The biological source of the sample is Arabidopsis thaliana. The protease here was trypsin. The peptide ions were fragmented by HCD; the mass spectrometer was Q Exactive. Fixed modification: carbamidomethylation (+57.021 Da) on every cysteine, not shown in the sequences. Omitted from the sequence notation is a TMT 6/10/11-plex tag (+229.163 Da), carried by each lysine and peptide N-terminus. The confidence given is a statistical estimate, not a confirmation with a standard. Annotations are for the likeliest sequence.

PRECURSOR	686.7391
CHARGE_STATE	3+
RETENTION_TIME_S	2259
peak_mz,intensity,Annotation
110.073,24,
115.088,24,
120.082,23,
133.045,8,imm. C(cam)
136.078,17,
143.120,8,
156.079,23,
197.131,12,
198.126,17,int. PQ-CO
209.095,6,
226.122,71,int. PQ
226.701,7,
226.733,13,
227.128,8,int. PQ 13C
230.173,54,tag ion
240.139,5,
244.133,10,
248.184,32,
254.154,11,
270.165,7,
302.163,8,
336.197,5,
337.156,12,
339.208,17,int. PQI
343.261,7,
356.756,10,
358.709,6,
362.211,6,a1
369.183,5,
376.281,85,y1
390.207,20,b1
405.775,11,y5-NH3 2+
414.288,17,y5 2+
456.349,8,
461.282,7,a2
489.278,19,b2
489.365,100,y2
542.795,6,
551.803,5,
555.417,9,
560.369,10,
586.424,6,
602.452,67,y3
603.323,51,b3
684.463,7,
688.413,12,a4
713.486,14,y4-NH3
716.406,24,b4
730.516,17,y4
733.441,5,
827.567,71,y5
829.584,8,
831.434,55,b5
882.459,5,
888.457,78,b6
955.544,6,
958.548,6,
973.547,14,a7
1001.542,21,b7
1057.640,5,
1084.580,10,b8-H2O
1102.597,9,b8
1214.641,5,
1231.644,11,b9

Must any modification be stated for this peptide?
Negative.

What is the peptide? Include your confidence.
CVNLDGLTEPQILK (prob. 0.99)

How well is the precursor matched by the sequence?
Theoretical m/z = 686.7272, thus error = +17.4 ppm.